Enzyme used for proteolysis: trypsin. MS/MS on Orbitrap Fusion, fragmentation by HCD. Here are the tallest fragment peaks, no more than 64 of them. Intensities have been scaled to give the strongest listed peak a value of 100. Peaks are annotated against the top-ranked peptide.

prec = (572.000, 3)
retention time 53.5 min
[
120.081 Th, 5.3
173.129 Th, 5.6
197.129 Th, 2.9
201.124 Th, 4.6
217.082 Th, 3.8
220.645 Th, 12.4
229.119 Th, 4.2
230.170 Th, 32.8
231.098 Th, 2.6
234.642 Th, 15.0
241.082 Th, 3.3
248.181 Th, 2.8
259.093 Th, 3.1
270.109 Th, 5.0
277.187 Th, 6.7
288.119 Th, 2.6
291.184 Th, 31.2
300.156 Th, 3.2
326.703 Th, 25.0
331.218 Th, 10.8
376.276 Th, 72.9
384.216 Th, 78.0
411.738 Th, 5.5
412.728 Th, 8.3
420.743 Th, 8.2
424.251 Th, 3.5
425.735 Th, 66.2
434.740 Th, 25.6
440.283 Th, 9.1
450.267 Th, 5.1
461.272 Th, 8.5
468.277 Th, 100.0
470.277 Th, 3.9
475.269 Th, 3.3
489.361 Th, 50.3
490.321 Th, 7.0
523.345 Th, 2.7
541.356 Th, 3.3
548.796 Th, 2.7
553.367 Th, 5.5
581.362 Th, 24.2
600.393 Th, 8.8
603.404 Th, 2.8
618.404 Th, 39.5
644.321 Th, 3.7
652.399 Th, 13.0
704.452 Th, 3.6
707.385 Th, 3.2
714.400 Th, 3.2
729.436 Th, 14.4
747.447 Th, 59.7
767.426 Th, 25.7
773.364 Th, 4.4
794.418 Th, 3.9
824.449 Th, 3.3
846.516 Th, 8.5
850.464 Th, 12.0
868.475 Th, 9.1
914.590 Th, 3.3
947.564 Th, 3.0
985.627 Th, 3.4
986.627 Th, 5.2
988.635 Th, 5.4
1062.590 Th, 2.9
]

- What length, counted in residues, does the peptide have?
  11 residues in total.

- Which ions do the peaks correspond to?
  y1 +K[+229.1629] 376.276 | y2 +L 489.361 | y3 +E 618.404 | y4 +E 747.447 | y5 +V 846.516 | y6 +T 947.564 | y7 +D 1062.590 | b1 +[+229.1629]-T 331.218 | b2 +H 468.277 | b2 2+ 234.642 | b3 +L 581.362 | b3 2+ 291.184 | b4 +A 652.399 | b4 2+ 326.703 | b5 +D 767.426 | b5 2+ 384.216 | b6 +T 868.475 | b6 2+ 434.740 | b8 2+ +VE 548.796 | y3-H2O 600.393 | y4-H2O 729.436 | b2-H2O 450.267 | b6-H2O 850.464 | b6-H2O 2+ 425.735 | b7-H2O 2+ 475.269 | a2 440.283 | a3 553.367 | internal TV-CO 173.129 | internal TV 201.124 | internal DT 217.082 | internal VE 229.119 | internal EE-CO 231.098 | internal EE-H2O 241.082 | internal EE 259.093 | internal ADT-H2O 270.109 | internal ADT 288.119 | internal LAD 300.156 | tag ion 230.170

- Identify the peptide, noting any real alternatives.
  [+229.1629]-THLADTVEELK[+229.1629]
Estimated confidence: very high